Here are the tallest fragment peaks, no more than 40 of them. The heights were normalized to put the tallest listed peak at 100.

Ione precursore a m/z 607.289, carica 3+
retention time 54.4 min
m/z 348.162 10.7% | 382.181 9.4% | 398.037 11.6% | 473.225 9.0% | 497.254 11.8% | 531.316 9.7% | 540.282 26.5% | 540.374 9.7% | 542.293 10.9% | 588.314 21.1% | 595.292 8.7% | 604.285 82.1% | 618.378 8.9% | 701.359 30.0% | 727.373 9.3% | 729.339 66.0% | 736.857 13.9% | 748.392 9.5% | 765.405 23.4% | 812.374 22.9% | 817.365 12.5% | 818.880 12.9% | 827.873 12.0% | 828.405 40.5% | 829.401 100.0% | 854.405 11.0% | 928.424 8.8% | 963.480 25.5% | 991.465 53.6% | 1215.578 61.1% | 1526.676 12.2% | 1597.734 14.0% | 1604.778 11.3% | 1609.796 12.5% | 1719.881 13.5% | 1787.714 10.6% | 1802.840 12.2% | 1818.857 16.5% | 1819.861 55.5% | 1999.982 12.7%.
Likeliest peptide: [-17.0265]-QVHPFHVYPQPGM[+15.9949]QR
Estimated confidence: probable
Alternatives: none close
Formula: C83H118N24O21S | Monoisotopic mass: 1818.8624 Da | Intensity explained: 56% | Observed mass: 1818.845 Da | Stretches of unproven order: Q1-V2, P4-H6, P9-Q10, P11-R15
Ions assigned:
| m/z | ion |
|---|---|
| 348.162 | b3 |
| 540.282 | y5-CH4SO |
| 604.285 | y5 |
| 729.339 | b6 |
| 736.857 | y12++ |
| 812.374 | y7-NH3 |
| 828.405 | b7 |
| 829.401 | y7 |
| 963.480 | a8 |
| 991.465 | b8 |
| 1609.796 | y13 |
| 1819.861 | prec |

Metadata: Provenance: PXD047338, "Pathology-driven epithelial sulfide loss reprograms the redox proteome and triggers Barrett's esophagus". Source species: Homo sapiens. Recorded for this sample: material: esophageal biopsy. Protease for the digest: trypsin. Instrument | timsTOF Pro 2.